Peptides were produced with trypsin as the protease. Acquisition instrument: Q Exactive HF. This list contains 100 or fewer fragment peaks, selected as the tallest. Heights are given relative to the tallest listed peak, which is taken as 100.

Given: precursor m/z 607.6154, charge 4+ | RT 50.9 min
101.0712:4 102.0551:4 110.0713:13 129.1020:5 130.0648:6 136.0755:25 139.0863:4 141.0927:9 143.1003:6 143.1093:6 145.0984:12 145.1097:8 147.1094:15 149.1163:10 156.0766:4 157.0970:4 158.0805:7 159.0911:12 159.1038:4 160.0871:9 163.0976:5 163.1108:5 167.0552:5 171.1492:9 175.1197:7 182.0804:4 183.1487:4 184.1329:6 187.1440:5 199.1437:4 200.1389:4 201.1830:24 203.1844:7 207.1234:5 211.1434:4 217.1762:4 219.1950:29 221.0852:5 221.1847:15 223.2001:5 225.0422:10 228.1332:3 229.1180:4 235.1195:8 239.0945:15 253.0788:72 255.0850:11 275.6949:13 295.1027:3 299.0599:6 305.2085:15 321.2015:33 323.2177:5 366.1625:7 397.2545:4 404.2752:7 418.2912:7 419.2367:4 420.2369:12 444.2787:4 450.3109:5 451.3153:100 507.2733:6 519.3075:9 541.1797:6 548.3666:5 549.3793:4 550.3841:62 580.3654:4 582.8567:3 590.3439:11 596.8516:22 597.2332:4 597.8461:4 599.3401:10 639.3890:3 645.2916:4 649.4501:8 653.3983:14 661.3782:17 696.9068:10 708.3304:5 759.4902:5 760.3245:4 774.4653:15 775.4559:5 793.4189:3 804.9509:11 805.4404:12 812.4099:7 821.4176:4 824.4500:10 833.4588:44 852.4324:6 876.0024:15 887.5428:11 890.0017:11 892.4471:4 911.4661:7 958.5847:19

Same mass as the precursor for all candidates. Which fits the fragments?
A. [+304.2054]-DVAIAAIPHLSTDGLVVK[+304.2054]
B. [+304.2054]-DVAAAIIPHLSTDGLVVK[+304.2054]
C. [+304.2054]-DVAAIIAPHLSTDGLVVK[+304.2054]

[+304.2054]-DVAAIIAPHLSTDGLVVK[+304.2054], option C.

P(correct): 99%
Peak assignments: y(1) = 451.32 | y(2) = 550.38 | y(2)^2 = 275.69 | y(3) = 649.45 | b(1) = 420.24 | b(2) = 519.31 | b(3) = 590.34 | b(4) = 661.38 | b(5) = 774.47 | b(6) = 887.54 | b(7) = 958.58 | b(9)^2 = 596.85 | b(10)^2 = 653.40 | b(11)^2 = 696.91 | b(13)^2 = 804.95 | b(14)^2 = 833.46 | b(15)^2 = 890.00 | b(14)-H2O^2 = 824.45 | internal IAPH = 419.24 | H immonium = 110.07